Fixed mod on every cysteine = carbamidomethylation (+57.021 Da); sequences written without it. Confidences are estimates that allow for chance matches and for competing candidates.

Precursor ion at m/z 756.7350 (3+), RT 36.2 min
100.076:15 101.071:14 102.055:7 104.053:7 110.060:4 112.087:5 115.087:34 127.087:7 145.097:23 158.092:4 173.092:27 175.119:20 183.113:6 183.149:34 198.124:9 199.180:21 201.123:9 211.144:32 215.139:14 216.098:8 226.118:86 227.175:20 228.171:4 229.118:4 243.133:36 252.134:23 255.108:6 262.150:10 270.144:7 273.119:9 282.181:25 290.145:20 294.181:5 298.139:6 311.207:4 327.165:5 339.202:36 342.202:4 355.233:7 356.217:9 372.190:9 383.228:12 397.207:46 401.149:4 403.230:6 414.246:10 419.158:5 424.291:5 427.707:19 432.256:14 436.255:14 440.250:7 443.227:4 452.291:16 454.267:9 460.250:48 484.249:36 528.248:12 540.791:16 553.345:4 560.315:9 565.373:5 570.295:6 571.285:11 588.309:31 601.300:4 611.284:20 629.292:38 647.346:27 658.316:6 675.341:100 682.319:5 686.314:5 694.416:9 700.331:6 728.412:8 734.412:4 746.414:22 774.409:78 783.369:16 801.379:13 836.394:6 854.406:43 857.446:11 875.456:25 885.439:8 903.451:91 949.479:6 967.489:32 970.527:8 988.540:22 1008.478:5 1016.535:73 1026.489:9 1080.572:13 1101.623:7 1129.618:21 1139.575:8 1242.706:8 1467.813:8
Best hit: ATPLADMTPQLLLEVSQGLS(+27.99)R (prob. 90%)
Mods: formylation on S20
Calculated monoisotopic mass: 2267.1831 Da
Precursor error: +0.0 ppm
Intensity explained: 72%
Bond coverage: 17 of 20
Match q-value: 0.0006
Explained peaks:
- 675.341: y6+
- 903.451: y8+
- 226.118: int. PQ
- 774.409: y7+
- 1016.535: y9+
- 460.250: y4+
- 397.207: int. PLAD
- 629.292: int. PLADMT
- 339.202: int. PQL
- 243.133: int. LE
- 183.149: int. PL-CO
- 211.144: int. PL
- 588.309: y5+
- 173.092: b2+
- 282.181: int. PLA
- 252.134: b3-H2O+
- 145.097: a2+
- 199.180: int. LL-CO
- 1129.618: y10+
- 290.145: y2+
- 227.175: int. LL
- 175.119: y1+
- 783.369: b8-H2O+
- 215.139: int. LE-CO
- 436.255: b5-H2O+
- 101.071: immonium Q
- 801.379: b8+
- 383.228: b4+
- 528.248: int. PLADM
- 571.285: y5-NH3+
- 1026.489: b10+
- 201.123: int. EV-CO
- 454.267: b5+
- 198.124: int. PQ-CO
- 694.416: int. PQLLLE
- 356.217: int. LLE
- 372.190: int. VSQG
- 273.119: y2-NH3+
- 216.098: int. SQ
- 1139.575: b11+
- 885.439: y8-H2O+
- 1242.706: y11+
- 1467.813: y13+
- 270.144: b3+
- 102.055: immonium E
- 104.053: immonium M
- 355.233: a4+
- 440.250: int. TPQL
- 570.295: y5-H2O+
- 403.230: y3+
- 700.331: b7+
- 658.316: y6-NH3+
- 565.373: int. PQLLL
- 327.165: int. TPQ
- 112.087: immonium R-NH3
- 682.319: b7-H2O+
- 1008.478: b10-H2O+
- 419.158: int. ADMT
- 734.412: y13++
- 158.092: y1-NH3+
- 229.118: int. EV
- 342.202: int. LEV
- 443.227: y4-NH3+

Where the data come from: Sample organism: Homo sapiens. Sample conditions: strain: HEK293T; material: cell lysate; genotype: transient expression of GFP-TLNRD1; treatment: GFP-TLNRD1 bait; medium: DMEM with 10% fetal bovine serum; extract: GFP-Trap pulldown. The enzyme used for digestion was trypsin. The measurements used Orbitrap Fusion Lumos as the mass spectrometer and HCD for fragmentation.